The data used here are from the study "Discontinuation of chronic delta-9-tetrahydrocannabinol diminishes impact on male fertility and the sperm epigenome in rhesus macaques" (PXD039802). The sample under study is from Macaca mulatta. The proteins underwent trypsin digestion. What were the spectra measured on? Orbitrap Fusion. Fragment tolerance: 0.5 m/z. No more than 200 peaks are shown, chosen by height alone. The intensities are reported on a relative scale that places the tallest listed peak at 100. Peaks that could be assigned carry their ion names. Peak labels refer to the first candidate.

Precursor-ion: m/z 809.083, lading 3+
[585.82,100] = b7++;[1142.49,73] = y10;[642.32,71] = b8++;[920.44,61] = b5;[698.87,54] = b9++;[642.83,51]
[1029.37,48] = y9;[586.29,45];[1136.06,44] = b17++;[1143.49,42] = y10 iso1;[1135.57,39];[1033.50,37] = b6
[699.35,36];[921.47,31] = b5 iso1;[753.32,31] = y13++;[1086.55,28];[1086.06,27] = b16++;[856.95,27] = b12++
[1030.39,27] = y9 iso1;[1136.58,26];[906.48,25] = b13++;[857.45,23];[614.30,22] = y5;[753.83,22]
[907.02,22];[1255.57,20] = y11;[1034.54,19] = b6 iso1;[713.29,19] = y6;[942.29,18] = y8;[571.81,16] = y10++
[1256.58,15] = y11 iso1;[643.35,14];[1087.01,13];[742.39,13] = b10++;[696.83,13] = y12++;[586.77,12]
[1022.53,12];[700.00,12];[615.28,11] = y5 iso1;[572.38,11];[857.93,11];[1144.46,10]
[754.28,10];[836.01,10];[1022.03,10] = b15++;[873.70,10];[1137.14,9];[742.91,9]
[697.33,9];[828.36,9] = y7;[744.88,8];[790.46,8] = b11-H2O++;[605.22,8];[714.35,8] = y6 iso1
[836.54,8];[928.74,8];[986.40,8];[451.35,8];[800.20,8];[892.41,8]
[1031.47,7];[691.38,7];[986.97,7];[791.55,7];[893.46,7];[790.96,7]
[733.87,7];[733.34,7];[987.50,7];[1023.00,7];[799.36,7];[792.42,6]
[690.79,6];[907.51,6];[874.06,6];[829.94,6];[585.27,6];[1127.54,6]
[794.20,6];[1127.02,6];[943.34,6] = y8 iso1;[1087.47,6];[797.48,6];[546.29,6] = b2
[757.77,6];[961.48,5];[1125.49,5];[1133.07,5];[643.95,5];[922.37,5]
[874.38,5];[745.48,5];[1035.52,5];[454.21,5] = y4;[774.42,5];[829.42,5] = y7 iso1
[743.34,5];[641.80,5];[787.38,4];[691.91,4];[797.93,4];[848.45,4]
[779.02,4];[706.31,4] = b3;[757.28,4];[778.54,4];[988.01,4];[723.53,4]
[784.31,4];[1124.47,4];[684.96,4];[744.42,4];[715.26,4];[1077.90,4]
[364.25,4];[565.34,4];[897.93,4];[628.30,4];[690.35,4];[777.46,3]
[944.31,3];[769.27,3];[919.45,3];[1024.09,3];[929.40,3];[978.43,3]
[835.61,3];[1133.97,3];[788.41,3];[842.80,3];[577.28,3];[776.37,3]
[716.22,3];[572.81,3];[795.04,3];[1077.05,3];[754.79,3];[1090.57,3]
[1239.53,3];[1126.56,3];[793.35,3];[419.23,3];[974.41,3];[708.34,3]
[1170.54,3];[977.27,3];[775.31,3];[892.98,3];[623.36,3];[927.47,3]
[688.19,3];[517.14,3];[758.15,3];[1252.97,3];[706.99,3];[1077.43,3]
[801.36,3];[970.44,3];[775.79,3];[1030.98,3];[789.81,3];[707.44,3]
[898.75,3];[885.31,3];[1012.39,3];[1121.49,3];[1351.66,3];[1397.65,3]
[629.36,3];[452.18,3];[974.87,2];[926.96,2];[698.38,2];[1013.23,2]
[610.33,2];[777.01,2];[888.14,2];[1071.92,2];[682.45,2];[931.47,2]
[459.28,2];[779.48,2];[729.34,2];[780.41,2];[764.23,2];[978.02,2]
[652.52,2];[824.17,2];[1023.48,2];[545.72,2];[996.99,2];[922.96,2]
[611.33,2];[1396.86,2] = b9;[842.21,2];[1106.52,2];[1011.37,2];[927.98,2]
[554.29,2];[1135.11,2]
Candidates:
1) (tmtpro)-LQC(cam)VDLHIISNDVC(cam)AQVH [0.99]
Elemental formula: C97[13C]7H170N28[15N]2O32S2; Theoretical neutral mass: 2424.2214 Da; Matched intensity: 48%; Bond coverage: 15 of 17; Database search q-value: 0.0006; Termini: one end was not made by the enzyme